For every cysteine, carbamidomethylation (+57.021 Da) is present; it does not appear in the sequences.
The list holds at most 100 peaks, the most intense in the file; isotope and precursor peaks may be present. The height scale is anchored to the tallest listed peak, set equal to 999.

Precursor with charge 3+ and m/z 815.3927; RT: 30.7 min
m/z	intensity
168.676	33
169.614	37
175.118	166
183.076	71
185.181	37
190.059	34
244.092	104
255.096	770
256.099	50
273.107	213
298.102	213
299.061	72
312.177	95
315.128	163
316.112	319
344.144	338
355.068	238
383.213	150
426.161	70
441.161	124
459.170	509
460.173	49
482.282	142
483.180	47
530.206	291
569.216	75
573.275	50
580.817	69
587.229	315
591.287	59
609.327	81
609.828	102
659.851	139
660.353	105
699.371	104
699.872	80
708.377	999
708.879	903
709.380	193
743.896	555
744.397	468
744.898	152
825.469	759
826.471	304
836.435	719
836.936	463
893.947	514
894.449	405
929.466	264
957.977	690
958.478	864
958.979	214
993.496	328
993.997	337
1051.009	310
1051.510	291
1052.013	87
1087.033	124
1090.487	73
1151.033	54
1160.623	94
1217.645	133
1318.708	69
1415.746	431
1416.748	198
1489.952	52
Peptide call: (ac)-TEADAGADGQAPTGPTHPFVVAHR
Confidence in the match: 0.99
Monoisotopic mass: 2443.1516 Da
Mass error: +1.9 ppm
Backbone bonds with an ion: 17 of 23
Source protein: Glycerophosphoryl diester phosphodiesterase (glpQ1, I7GFR9)
Protein positions: 2-25
Organism: Mycolicibacterium smegmatis
Order not shown by the fragments: T1-E2, G9-Q10, P15-H17, P18-V20
Peak identities:
* 175.12 = y1
* 244.09 = int(DAG)
* 255.10 = b2-H2O
* 256.10 = b2-H2O+i
* 273.11 = b2
* 298.10 = int(EAD-H2O)
* 312.18 = y2
* 315.13 = int(ADAG)
* 316.11 = int(EAD)
* 344.14 = b3
* 383.21 = y3
* 441.16 = b4-H2O
* 459.17 = b4
* 460.17 = b4+i
* 482.28 = y4
* 530.21 = b5
* 569.22 = b6-H2O
* 580.82 = y10²⁺
* 587.23 = b6
* 591.29 = int(PTGPTH)
* 609.33 = y11²⁺
* 609.83 = y11²⁺+i
* 659.85 = y12²⁺
* 660.35 = y12²⁺+i
* 699.37 = y13-H2O²⁺
* 699.87 = y13-H2O²⁺+i
* 708.38 = y13²⁺
* 708.88 = y13²⁺+i
* 709.38 = y13²⁺+2i
* 743.90 = y14²⁺
* 744.40 = y14²⁺+i
* 744.90 = y14²⁺+2i
* 825.47 = y7
* 826.47 = y7+i
* 836.44 = y16²⁺
* 836.94 = y16²⁺+i
* 893.95 = y17²⁺
* 894.45 = y17²⁺+i
* 929.47 = y18²⁺
* 957.98 = y19²⁺
* 958.48 = y19²⁺+i
* 958.98 = y19²⁺+2i
* 993.50 = y20²⁺
* 994.00 = y20²⁺+i
* 1051.01 = y21²⁺
* 1051.51 = y21²⁺+i
* 1052.01 = y21²⁺+2i
* 1160.62 = y10
* 1217.65 = y11
* 1415.75 = y13
* 1416.75 = y13+i

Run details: The sample was prepared from Mycolicibacterium smegmatis. Sample conditions: material: cells; genotype: ApeB-FLAG; treatment: anhydrotetracycline induction; dose: 10 ng/mL anhydrotetracycline; time: stationary phase (24 h); medium: Middlebrook 7H9 with 0.2% glycerol and 0.05% Tween 80; extract: anti-FLAG immunoprecipitation eluate. Proteins were digested with trypsin. These are HCD spectra acquired on Orbitrap Fusion Lumos.